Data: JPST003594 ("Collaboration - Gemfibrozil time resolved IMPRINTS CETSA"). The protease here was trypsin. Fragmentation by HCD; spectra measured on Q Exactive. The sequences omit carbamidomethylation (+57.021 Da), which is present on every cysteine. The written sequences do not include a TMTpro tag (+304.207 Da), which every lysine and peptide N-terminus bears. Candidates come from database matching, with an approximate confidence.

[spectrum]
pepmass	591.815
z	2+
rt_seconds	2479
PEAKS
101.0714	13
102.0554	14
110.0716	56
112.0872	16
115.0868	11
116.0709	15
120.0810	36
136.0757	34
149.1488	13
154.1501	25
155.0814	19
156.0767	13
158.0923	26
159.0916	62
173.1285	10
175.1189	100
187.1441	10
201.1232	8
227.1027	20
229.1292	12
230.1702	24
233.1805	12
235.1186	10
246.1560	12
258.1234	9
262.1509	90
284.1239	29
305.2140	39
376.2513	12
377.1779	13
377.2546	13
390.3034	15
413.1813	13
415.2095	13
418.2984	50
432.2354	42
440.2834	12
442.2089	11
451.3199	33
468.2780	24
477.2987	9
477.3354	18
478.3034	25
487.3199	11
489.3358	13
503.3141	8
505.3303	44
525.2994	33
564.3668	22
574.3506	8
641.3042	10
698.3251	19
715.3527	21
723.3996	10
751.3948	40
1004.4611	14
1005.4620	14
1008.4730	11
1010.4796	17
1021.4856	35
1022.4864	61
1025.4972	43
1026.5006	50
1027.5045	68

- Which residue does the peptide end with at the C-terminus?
  Arginine, written R.

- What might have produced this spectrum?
  YGPEWAR, fairly high

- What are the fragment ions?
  {"102.0554": "E immonium", "112.0872": "R-17 immonium", "136.0757": "Y immonium", "158.0923": "y1-17", "159.0916": "W immonium", "175.1189": "y1", "229.1292": "y2-17", "246.1560": "y2", "284.1239": "GPE internal", "305.2140": "intact tag", "413.1813": "PEW internal", "415.2095": "y3-17", "432.2354": "y3", "440.2834": "a1", "468.2780": "b1", "525.2994": "b2", "641.3042": "y5-17", "698.3251": "y6-17", "715.3527": "y6", "723.3996": "a4", "751.3948": "b4"}

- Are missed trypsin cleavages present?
  The peptide contains none.

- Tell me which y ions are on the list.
  y1, y2, y3 and y6.

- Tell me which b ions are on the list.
  b1, b2 and b4.